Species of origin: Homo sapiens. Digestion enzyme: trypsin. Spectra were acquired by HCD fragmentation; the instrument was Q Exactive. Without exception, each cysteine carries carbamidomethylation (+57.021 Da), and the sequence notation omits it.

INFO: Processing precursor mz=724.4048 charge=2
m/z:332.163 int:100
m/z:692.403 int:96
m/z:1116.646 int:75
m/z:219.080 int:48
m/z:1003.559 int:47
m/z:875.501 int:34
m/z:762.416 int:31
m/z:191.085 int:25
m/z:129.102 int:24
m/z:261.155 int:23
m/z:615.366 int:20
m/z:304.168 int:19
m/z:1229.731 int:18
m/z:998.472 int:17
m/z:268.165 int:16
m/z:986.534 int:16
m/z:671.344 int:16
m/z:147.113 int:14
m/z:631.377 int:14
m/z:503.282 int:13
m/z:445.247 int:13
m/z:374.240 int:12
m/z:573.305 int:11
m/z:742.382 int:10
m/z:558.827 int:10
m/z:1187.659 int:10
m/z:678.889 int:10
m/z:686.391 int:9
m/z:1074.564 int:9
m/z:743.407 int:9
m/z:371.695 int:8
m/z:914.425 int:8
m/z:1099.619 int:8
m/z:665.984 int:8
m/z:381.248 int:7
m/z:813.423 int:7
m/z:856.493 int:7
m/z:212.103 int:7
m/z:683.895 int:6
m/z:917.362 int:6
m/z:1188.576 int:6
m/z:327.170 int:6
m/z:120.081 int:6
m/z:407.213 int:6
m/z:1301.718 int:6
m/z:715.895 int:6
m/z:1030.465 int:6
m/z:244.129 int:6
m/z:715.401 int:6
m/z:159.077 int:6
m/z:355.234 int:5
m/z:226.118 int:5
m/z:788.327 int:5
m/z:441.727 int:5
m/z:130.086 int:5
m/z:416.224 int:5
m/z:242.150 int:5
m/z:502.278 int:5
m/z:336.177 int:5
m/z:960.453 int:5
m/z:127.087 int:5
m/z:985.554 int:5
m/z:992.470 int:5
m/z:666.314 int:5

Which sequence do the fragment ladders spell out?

The precursor's neutral mass is 1446.795 Da, given m/z 724.4048 and charge 2+.

y series | from C-terminus | start H2O + H+ (19.018):
y1 147.113: +128.095 = K
y2 261.155: +114.042 = N
y3 374.240: +113.085 = L/I
y4 503.282: +129.042 = E
y5 631.377: +128.095 = K
y6 762.416: +131.039 = M
y7 875.501: +113.085 = L/I
y8 1003.559: +128.058 = Q
y9 1116.646: +113.087 = L/I
y10 1229.731: +113.085 = L/I
The gap from the last y ion to the whole peptide (MH+) is 218.07, which corresponds to possibly A + M(+15.99), or M + S

From the N-terminus, the b series, with one proton (1.007) as its origin:
b2 219.080: +218.073 = possibly A + M(+15.99), or M + S
b3 332.163: +113.083 = L/I
b4 445.247: +113.084 = L/I
b5 573.305: +128.058 = Q
b6 686.391: +113.086 = L/I
b(n) 1074.564: +388.173 = residues not identified by this step
b(n) 1187.659: +113.095 = L/I
What is left from the last b ion to MH+ less water: 242.13 = possibly E + L/I, or K + N

Together the steps give <gap 218.073>LLQLMKELNK, with each open stretch written as its mass. Mass does not tell L from I, so L stands for either.

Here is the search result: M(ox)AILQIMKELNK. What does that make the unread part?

- M(ox)A: calculated 218.073, observed 218.073
The peptide's calculated mass is 1446.794 Da.

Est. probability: 99%
Interpreted peaks:
| m/z | ion |
|---|---|
| 129.102 | y1-H2O |
| 130.086 | y1-NH3 |
| 147.113 | y1 |
| 191.085 | a2 |
| 219.080 | b2 |
| 242.150 | int. LQ |
| 244.129 | y2-NH3 |
| 261.155 | y2 |
| 268.165 | b3-CH4SO |
| 304.168 | a3 |
| 332.163 | b3 |
| 355.234 | int. ILQ |
| 374.240 | y3 |
| 381.248 | b4-CH4SO |
| 445.247 | b4 |
| 503.282 | y4 |
| 558.827 | y9 2+ |
| 573.305 | b5 |
| 615.366 | y10 2+ |
| 631.377 | y5 |
| 686.391 | b6 |
| 692.403 | prec-CH4SO 2+ |
| 715.401 | prec-H2O 2+ |
| 715.895 | prec-NH3 2+ |
| 762.416 | y6 |
| 875.501 | y7 |
| 985.554 | y8-H2O |
| 986.534 | y8-NH3 |
| 1003.559 | y8 |
| 1074.564 | b9 |
| 1099.619 | y9-NH3 |
| 1116.646 | y9 |
| 1187.659 | b10 |
| 1229.731 | y10 |